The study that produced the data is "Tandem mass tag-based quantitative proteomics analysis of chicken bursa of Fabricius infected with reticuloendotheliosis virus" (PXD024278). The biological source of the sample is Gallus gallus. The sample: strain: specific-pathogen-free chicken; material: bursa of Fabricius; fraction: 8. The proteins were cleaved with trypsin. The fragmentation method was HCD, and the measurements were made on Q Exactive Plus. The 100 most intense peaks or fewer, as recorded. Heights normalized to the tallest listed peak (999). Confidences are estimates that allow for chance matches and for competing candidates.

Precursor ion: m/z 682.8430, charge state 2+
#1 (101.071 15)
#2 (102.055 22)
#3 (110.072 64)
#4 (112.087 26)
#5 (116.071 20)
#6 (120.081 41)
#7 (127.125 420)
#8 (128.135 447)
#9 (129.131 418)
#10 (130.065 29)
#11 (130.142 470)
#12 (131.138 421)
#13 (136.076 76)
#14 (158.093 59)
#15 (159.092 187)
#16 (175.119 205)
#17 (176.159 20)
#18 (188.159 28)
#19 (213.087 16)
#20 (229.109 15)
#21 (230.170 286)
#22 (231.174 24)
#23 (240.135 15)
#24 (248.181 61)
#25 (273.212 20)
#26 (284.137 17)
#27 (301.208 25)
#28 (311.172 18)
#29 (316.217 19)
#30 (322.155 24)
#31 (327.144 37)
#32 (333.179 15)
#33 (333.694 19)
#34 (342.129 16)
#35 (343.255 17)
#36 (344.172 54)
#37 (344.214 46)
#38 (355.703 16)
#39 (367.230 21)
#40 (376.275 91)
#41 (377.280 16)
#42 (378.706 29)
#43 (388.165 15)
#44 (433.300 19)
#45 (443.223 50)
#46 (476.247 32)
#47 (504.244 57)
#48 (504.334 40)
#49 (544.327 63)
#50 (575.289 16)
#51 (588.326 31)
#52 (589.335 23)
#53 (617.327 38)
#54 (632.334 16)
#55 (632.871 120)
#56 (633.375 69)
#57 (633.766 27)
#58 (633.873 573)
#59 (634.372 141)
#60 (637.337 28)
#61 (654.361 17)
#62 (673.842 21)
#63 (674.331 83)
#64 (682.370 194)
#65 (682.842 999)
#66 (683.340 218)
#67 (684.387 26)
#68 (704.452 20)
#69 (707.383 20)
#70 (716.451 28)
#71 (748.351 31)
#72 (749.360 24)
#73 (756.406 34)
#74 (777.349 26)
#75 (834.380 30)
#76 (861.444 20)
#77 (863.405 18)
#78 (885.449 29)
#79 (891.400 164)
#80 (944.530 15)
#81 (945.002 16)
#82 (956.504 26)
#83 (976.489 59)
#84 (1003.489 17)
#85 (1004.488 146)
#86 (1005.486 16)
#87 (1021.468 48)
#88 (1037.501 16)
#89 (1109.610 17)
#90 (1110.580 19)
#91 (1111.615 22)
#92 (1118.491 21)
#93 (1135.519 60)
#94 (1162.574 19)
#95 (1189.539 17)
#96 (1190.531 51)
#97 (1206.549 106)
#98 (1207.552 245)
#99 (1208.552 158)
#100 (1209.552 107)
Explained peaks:
175.119 y1
588.326 y5
748.351 y6
861.444 y7
1021.468 y8
344.214 b1
504.244 b2
617.327 b3
777.349 b4
834.380 b5
891.400 b6
1004.488 b7
158.093 y1-NH3
344.172 y2-NH3
316.217 a1
476.247 a2
749.360 a4
863.405 a6
976.489 a7
673.842 parent-H2O^2
674.331 parent-NH3^2
682.842 parent^2
388.165 int(LC[+57.0215]GG)
112.087 imm R-NH3
159.092 imm W
230.170 tag ion
127.125 reporter ion
128.135 reporter ion
129.131 reporter ion
130.142 reporter ion
131.138 reporter ion
231.174 tag ion+i
589.335 y5+i
683.340 parent^2+i
1005.486 b7+i
Sequence: [+229.1629]-NC[+57.0215]LC[+57.0215]GGLWR [confident]
Molecular formula: C55[13C]4H94N17[15N]O15S2 | Calculated mass: 1363.6692 Da | Precursor mass error: +1.6 ppm | Bonds covered: 8 of 8 | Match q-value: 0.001 | Source protein: Mediator of RNA polymerase II transcription subunit 16 (MED16, A0A8V1A4D8) | Location: 872-880 | Protein's organism: Gallus gallus | Observed mass: 1363.671 Da | Stretches of unproven order: none